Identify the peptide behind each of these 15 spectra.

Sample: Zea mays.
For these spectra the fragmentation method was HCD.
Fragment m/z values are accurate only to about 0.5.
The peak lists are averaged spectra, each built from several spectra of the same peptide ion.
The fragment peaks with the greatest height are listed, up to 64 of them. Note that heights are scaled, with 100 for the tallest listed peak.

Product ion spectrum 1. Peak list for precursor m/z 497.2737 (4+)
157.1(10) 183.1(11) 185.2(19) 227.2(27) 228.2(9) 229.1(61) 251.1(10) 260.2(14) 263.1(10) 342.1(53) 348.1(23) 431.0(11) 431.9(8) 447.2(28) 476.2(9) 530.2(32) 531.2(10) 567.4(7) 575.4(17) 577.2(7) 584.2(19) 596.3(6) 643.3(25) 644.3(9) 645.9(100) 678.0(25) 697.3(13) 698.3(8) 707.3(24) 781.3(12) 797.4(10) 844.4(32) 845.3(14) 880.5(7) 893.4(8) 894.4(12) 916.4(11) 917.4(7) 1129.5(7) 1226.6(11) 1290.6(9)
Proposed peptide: LLDLIKPSYVHIM[Oxidation]ENGK
Confidence in the match: 99%
Theoretical neutral mass: 1985.0656 Da
Assignments:
ion	m/z
b2+	227.2
b3+	342.1
y11+++	431.0
y4+	447.2
y5-NH3+	577.2
y11++	645.9
b12++	697.3
y6+	707.3
y7+	844.4
y7+ M+1	845.3
y11+	1290.6

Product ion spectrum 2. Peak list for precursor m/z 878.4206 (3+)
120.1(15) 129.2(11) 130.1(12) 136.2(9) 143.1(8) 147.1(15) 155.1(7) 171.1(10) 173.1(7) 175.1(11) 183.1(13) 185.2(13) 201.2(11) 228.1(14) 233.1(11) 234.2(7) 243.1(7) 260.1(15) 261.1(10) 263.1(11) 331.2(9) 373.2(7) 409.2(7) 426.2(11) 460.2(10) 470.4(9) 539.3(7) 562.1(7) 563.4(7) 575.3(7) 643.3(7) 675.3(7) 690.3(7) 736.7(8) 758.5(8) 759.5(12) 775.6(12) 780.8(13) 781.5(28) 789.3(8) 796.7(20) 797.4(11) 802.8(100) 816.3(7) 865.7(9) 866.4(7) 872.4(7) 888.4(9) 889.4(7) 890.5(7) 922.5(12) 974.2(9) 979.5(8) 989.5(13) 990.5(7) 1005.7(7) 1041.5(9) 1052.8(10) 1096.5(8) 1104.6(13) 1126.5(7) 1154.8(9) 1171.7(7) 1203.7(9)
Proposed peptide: LNPGM[Oxidation]M[Oxidation]LLVDFEN[Deamidated]HTVVDDEALK
Confidence in the match: 95%
Theoretical neutral mass: 2632.2401 Da
Assignments:
ion	m/z
imm. F	120.1
y1+	147.1
b2+	228.1
y2-NH3+	243.1
y2+	260.1
y3+	331.2
y4+	460.2
y5+	575.3
y6+	690.3
y13++	759.5
y7+ or b7+	789.3
y21+++	802.8
y15++	866.4
prec-H2O+++	872.4
y8+	888.4
y8+ M+1	889.4
y17++	979.5
y9+	989.5
y9+ M+1	990.5
y18++	1052.8
y21++	1203.7

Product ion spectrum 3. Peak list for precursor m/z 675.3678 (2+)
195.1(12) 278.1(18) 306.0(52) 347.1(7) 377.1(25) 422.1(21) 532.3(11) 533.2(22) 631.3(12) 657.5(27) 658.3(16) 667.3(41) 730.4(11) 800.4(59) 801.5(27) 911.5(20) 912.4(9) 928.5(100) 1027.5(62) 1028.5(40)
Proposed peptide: QGHVQAVIVGADR
Confidence in the match: 90%
Theoretical neutral mass: 1348.7211 Da
Assignments:
ion	m/z
b3-NH3+	306.0
b4+	422.1
b5-H2O+	532.3
b5-NH3+	533.2
prec-NH3++	667.3
y8+	800.4
y8+ M+1	801.5
y9-NH3+	911.5
y9-NH3+ M+1	912.4
y9+	928.5
y10+	1027.5
y10+ M+1	1028.5

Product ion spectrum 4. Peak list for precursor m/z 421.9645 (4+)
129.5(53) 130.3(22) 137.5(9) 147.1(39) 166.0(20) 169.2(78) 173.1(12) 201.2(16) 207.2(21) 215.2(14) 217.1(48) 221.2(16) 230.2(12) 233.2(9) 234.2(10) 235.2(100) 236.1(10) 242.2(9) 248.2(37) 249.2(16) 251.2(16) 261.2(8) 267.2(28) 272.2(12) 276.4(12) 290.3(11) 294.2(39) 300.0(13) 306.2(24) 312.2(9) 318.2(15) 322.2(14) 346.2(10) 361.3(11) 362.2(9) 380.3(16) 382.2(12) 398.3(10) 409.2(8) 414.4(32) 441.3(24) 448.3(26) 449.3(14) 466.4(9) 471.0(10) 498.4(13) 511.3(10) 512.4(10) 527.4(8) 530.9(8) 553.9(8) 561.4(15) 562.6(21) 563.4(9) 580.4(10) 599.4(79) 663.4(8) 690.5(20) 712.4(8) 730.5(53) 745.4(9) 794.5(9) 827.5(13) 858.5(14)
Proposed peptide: PHM[Oxidation]ESFLHEISLTK
Confidence in the match: 99%
Theoretical neutral mass: 1683.8290 Da
Assignments:
ion	m/z
y1+	147.1
a2+	207.2
b2-H2O+	217.1
b2+	235.2
y2+	248.2
y3+	361.3
b3+	382.2
y7++	414.4
y4+	448.3
y8++	471.0
b8++	498.4
b4+	511.3
b9-H2O++	553.9
y5+	561.4
y6+	690.5
b6+	745.4
y13++	794.5
y7+	827.5
b7+	858.5

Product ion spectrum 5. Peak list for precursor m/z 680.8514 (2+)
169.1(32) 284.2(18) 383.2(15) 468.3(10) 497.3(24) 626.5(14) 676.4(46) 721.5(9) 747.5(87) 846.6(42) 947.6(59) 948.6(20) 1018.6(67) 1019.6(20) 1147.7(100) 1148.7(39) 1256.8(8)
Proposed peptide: NVEATVAATIEDK
Confidence in the match: 99%
Theoretical neutral mass: 1359.6882 Da
Assignments:
ion	m/z
b5-H2O+	497.3
y6+	676.4
y7+	747.5
y8+	846.6
y9+	947.6
y9+ M+1	948.6
y10+	1018.6
y10+ M+1	1019.6
y11+	1147.7
y11+ M+1	1148.7

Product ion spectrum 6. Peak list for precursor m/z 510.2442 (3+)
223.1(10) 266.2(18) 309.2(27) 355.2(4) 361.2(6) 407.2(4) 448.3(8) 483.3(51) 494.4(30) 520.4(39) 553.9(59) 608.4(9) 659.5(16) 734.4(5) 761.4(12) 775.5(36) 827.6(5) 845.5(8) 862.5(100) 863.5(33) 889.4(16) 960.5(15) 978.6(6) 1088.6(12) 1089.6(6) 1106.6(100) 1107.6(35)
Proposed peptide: PNPNPFSYEHQAK
Confidence in the match: 99%
Theoretical neutral mass: 1527.7106 Da
Assignments:
ion	m/z
b3+	309.2
y4+	483.3
b5+	520.4
y9++	553.9
y11++	659.5
y6+	775.5
y7-NH3+	845.5
y7+	862.5
y7+ M+1	863.5
a8+	889.4
y9-H2O+	1088.6
y9+	1106.6
y9+ M+1	1107.6

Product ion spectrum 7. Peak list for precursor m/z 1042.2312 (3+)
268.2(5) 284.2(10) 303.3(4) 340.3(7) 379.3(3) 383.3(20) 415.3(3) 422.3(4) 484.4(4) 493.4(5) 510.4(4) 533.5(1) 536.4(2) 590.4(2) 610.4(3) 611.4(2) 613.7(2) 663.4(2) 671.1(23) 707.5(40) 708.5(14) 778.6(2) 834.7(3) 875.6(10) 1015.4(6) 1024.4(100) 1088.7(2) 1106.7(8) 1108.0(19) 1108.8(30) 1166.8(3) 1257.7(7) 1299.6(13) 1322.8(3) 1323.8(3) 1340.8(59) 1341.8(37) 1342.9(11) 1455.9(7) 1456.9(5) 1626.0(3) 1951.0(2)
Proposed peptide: LILSTPVADPAPPGGIAVDPHTGNAFLTVGAR
Confidence in the match: 90%
Theoretical neutral mass: 3123.6717 Da
Assignments:
ion	m/z
y3+	303.3
b3+	340.3
b5-H2O+	510.4
y13++	671.1
y8+	834.7
y21++	1024.4
y11-H2O+	1088.7
y11+	1106.7
y23++	1108.0
y27++	1299.6
y13-H2O+	1322.8
y13-NH3+	1323.8
y13+	1340.8
y13+ M+1	1341.8
y14+	1455.9
y14+ M+1	1456.9
y16+	1626.0

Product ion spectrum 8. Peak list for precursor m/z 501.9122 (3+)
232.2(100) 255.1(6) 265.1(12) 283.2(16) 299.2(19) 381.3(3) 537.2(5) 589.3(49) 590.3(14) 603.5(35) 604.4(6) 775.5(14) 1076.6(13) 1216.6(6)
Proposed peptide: NAIEGMNGKELDGR
Confidence in the match: 90%
Theoretical neutral mass: 1502.7147 Da
Assignments:
ion	m/z
y2+	232.2
b3+	299.2
y5+	589.3
y5+ M+1	590.3
y11++	603.5
y10+	1076.6

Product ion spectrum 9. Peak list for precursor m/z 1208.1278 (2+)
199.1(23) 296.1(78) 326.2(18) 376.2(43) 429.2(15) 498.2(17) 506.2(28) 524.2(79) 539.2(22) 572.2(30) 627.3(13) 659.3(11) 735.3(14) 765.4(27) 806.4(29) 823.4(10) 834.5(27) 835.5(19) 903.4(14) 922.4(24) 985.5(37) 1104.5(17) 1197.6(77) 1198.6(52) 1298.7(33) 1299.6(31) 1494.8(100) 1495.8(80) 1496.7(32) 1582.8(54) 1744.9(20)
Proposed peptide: PVVDLFYSPVTPDGYFLISASK
Confidence in the match: 90%
Theoretical neutral mass: 2414.2410 Da
Assignments:
ion	m/z
b3+	296.1
b5-H2O+	506.2
b5+	524.2
y7+	765.4
a7+	806.4
b7+	834.5
b8-H2O+	903.4
y9+	985.5
y11+	1197.6
y11+ M+1	1198.6
y12+	1298.7
y12+ M+1	1299.6
y14+	1494.8
y14+ M+1	1495.8
y16+	1744.9

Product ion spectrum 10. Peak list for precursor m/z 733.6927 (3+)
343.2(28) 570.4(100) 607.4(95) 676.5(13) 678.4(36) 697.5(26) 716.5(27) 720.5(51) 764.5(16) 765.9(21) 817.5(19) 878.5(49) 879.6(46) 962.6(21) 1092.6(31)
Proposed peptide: RADLNVPLDENQNITDDTR
Confidence in the match: 90%
Theoretical neutral mass: 2198.0564 Da
Assignments:
ion	m/z
b3+	343.2
b5+	570.4
y5+	607.4
y6+	720.5
y13++	765.9
y7-NH3+	817.5
y8+ or b17++	962.6

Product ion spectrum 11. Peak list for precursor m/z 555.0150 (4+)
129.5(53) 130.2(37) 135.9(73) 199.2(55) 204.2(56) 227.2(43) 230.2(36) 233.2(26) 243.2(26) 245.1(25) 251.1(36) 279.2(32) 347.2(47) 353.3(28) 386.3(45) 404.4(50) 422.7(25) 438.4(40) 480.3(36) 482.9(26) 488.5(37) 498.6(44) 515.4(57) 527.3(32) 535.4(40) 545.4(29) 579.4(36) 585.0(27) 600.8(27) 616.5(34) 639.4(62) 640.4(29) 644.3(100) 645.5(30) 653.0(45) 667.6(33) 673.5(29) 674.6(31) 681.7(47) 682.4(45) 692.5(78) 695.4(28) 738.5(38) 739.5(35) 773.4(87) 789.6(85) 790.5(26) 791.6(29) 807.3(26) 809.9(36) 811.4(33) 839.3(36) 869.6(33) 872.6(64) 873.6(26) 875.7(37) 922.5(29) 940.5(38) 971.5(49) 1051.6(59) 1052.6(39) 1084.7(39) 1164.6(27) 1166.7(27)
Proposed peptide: RATGEEYDELIEEFMSAVK
Confidence in the match: 99%
Theoretical neutral mass: 2216.0307 Da
Assignments:
ion	m/z
b4+	386.3
y4+	404.4
b5+	515.4
y9++	527.3
y5+	535.4
b11++	639.4
b6+	644.3
b6+ M+1	645.5
b7+	807.3
y7+	811.4
b8+	922.5
y8+	940.5
b9+	1051.6
b9+ M+1	1052.6
b10+	1164.6
y10+	1166.7

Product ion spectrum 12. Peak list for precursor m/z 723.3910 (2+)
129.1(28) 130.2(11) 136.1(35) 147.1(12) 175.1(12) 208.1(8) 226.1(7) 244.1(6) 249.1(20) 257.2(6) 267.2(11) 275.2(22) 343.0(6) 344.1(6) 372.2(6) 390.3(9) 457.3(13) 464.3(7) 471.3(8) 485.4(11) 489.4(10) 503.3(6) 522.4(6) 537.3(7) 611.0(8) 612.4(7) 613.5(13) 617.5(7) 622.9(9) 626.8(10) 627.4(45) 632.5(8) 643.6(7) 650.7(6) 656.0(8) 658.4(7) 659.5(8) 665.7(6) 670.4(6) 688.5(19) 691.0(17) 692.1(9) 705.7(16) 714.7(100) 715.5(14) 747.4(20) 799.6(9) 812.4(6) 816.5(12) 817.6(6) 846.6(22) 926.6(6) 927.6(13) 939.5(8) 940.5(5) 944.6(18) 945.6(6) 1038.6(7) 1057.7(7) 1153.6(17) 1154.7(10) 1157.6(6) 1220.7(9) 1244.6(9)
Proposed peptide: QPYIQQAQVDKK
Confidence in the match: 99%
Theoretical neutral mass: 1444.7674 Da
Assignments:
ion	m/z
y1-H2O+	129.1
imm. Y	136.1
y1+	147.1
b2-H2O+	208.1
b2+	226.1
y2-H2O+	257.2
y2+	275.2
y3+	390.3
y4-H2O+	471.3
b4-NH3+	485.4
y4+	489.4
y10++	611.0
b5-H2O+	612.4
b5-NH3+	613.5
y5+	617.5
y11++	659.5
y6-H2O+	670.4
y6+	688.5
prec-H2O++	714.7
b7-NH3+	812.4
y7+	816.5
y7+ M+1	817.6
y8-H2O+	926.6
y8-NH3+	927.6
b8-H2O+	939.5
y8+	944.6
y8+ M+1	945.6
b9-H2O+	1038.6
y9+	1057.7
b10-H2O+	1153.6
y10+	1220.7

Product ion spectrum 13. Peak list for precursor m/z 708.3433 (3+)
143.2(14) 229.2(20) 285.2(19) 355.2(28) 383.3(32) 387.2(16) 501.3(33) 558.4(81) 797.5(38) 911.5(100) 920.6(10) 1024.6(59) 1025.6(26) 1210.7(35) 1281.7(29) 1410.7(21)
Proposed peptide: LGNDITVEAWLN[Deamidated]THGPNDR
Confidence in the match: 90%
Theoretical neutral mass: 2122.0079 Da
Assignments:
ion	m/z
a2+	143.2
b3+	285.2
b4-NH3+	383.3
y3-NH3+	387.2
y4+	501.3
y5+	558.4
y8+	911.5
y9+	1024.6
y9+ M+1	1025.6
y10+	1210.7
y11+	1281.7
y12+	1410.7

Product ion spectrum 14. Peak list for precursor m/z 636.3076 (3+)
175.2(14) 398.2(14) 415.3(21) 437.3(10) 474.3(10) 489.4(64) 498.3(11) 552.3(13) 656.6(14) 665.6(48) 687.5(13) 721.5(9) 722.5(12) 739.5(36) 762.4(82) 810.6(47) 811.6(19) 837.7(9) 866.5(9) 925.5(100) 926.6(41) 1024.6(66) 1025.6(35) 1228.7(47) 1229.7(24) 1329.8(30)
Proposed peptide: NWNYTGFVDAIHN[Deamidated]GLGK
Confidence in the match: 99%
Theoretical neutral mass: 1905.9010 Da
Assignments:
ion	m/z
b3-NH3+	398.2
b3+	415.3
y5+	489.4
y14+++	498.3
y13-H2O++	656.6
y13++	665.6
y7-H2O+	721.5
y7-NH3+	722.5
y7+	739.5
y8+	810.6
y8+ M+1	811.6
b7-NH3+	866.5
y9+	925.5
y9+ M+1	926.6
y10+	1024.6
y10+ M+1	1025.6
y12+	1228.7
y12+ M+1	1229.7
y13+	1329.8

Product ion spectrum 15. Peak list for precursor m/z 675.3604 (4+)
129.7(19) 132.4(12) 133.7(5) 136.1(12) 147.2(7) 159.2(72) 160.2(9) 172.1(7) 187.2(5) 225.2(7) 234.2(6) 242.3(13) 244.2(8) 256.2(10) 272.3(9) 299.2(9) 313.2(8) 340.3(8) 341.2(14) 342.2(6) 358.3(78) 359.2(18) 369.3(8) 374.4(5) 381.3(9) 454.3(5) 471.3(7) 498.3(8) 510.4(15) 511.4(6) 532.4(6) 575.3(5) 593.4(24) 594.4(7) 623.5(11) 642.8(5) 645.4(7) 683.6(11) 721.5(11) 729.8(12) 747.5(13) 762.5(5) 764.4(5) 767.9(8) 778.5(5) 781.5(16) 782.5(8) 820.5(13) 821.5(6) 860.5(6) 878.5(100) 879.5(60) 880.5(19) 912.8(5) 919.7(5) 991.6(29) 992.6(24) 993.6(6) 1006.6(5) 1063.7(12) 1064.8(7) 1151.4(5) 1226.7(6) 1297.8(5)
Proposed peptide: LQGVDGPNSAHVLLAYGSVVKPSFDK
Confidence in the match: 99%
Theoretical neutral mass: 2697.4126 Da
Assignments:
ion	m/z
imm. Y	136.1
y1+	147.2
b2-NH3+	225.2
b2+	242.3
y2-H2O+	244.2
b3+	299.2
b4-NH3+	381.3
y10++	532.4
y5-H2O+	575.3
y5+	593.4
y5+ M+1	594.4
y6+	721.5
y14++	762.5
b8-NH3+	764.4
y22+++	767.9
b8+	781.5
b8+ M+1	782.5
y7+	820.5
y7+ M+1	821.5
y8+	919.7
y9+	1006.6
y10+	1063.7
y10+ M+1	1064.8
y22++	1151.4
y11+	1226.7
y12+	1297.8